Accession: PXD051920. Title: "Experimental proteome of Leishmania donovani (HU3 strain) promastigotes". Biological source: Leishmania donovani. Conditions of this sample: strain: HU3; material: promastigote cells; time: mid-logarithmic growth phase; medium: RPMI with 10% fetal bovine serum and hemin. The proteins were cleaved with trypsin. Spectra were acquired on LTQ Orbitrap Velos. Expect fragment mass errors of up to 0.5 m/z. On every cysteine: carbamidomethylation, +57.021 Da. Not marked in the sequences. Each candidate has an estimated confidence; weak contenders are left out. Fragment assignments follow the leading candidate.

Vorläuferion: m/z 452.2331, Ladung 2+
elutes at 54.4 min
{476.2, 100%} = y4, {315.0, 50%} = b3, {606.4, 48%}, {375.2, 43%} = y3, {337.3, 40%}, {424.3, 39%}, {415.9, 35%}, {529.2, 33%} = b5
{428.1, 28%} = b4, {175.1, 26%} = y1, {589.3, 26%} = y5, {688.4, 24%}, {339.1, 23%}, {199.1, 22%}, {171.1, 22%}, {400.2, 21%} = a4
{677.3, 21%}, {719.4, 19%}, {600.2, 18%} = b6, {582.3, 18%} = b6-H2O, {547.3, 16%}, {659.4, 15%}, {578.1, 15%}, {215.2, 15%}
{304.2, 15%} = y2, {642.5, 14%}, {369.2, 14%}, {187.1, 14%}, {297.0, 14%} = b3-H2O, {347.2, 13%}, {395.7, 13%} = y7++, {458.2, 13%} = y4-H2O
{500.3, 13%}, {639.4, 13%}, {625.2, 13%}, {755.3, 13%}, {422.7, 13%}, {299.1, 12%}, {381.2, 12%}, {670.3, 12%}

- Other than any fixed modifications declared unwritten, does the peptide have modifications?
  Yes. Modification entry: acetylation on the N-terminus.

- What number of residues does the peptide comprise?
  8 residues in total.

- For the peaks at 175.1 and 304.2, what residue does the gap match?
  Delta = 129.1; match: glutamate (E) (residue mass 129.0).

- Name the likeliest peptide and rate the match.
  [Acetyl]-ASNITAER (prob. 0.99)

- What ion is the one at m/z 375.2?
  m/z 375.2 is labelled y3, which refers to the last 3 residues (AER), charge 1+.

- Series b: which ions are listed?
  b3, b4, b5 and b6.

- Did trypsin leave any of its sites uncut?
  No missed sites.